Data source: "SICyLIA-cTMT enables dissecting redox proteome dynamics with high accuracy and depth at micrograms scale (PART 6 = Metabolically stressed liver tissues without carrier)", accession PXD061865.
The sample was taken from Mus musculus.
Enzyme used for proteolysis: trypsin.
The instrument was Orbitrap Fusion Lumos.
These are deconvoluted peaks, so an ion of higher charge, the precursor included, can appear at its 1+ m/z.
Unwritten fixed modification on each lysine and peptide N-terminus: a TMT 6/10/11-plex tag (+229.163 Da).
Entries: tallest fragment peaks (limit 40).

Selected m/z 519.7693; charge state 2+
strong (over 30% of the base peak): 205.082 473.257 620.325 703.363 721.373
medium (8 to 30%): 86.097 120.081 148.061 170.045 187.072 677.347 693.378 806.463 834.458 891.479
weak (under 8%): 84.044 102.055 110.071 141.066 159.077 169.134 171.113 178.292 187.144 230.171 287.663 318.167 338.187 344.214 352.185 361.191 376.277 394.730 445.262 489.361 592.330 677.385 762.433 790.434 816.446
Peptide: NEFTLGE (99%)
Elemental formula: C43[13C]4H72N9[15N]O16
Calculated monoisotopic mass: 1037.5232 Da
Mass error: +0.8 ppm
Matched intensity: 84%
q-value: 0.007
Protein: Fatty acid-binding protein, liver (Fabp1, P12710)
Position in protein: 61-67
Species: Mus musculus
Ions assigned: 721.373 -> b4; 703.363 -> b4-H2O; 620.325 -> b3; 473.257 -> b2; 205.082 -> y2; 148.061 -> y1; 86.097 -> immonium L/I; 693.378 -> a4; 834.458 -> b5; 187.072 -> y2-H2O; 120.081 -> immonium F; 891.479 -> b6; 806.463 -> a5; 816.446 -> b5-H2O; 344.214 -> b1; 592.330 -> a3; 84.044 -> immonium E-H2O; 230.171 -> intact tag; 445.262 -> a2; 102.055 -> immonium E; 318.167 -> y3; 171.113 -> internal LG